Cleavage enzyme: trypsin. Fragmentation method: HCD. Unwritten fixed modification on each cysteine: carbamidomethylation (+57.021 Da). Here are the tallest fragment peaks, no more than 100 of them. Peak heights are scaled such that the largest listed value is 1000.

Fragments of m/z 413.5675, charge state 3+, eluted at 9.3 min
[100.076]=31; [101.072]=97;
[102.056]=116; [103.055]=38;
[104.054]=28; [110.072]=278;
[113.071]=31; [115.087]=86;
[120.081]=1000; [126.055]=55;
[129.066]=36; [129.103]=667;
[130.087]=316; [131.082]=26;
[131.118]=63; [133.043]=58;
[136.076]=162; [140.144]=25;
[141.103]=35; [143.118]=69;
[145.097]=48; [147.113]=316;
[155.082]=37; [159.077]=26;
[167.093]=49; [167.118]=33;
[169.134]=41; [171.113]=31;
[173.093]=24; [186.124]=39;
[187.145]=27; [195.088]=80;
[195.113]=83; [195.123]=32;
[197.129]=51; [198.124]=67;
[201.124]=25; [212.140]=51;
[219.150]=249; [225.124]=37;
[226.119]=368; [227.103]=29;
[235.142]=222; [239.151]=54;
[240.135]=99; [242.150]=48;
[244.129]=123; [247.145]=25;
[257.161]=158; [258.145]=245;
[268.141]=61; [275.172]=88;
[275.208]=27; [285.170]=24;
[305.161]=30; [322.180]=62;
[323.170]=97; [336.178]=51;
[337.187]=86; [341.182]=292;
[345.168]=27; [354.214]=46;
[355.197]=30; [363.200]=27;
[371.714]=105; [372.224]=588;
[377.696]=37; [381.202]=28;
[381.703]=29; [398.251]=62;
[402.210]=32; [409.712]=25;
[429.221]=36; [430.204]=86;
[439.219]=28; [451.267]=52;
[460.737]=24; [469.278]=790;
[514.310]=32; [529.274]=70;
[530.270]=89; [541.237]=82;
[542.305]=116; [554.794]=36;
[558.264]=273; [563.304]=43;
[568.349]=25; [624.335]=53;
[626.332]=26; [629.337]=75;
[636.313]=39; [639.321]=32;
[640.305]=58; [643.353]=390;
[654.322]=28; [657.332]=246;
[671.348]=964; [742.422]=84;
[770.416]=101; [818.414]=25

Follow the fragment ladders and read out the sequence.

Precursor neutral mass is 1237.681 Da (m/z 413.5675, charge state 3+).

Reading from the C-terminal end, the y series starts at water plus a proton (19.018):
y1 147.113: +128.095 = K
y2 275.172: +128.059 = Q
y3 372.224: +97.052 = P
y4 469.278: +97.054 = P
y5 568.349: +99.071 = V
Step from the last y ion to MH+: 670.34 = a stretch that the mass alone does not identify

From a start of one proton (1.007), the b ions read from the N-terminal end:
b2 242.150: +241.143 = tentatively L/I + Q, order unknown
b3 398.251: +156.101 = R
b5 542.305: +144.054 = tentatively G + S, order unknown
b6 671.348: +129.043 = E
b7 770.416: +99.068 = V

Partial sequence: (241.143 Da)R(144.054 Da)EVPPQK.

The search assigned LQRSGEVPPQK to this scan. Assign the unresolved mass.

241.143 Da is LQ, whose residues add up to 241.143.
144.054 Da is SG, whose residues add up to 144.053.
Calculated mass 1237.678 Da; observed 1237.681 Da.

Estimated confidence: 0.99
Marked peaks: Q immonium (101.072), E immonium (102.056), y(1)-H2O (129.103), y(1)-NH3 (130.087), y(1) (147.113), b(2)-NH3 (225.124), y(4)(2+) (235.142), b(2) (242.150), y(2)-H2O (257.161), y(2)-NH3 (258.145), y(2) (275.172), int. PPQ (323.170), b(6)(2+) (336.178), y(3)-H2O (354.214), y(3)-NH3 (355.197), y(3) (372.224), b(3) (398.251), int. QRSG (429.221), int. RSGE (430.204), y(4)-H2O (451.267), y(4) (469.278), a(5) (514.310), b(5) (542.305), y(10)-NH3(2+) (554.794), y(10)(2+) (563.304), y(5) (568.349), a(6) (643.353), b(6)-NH3 (654.322), b(6) (671.348), a(7) (742.422), b(7) (770.416)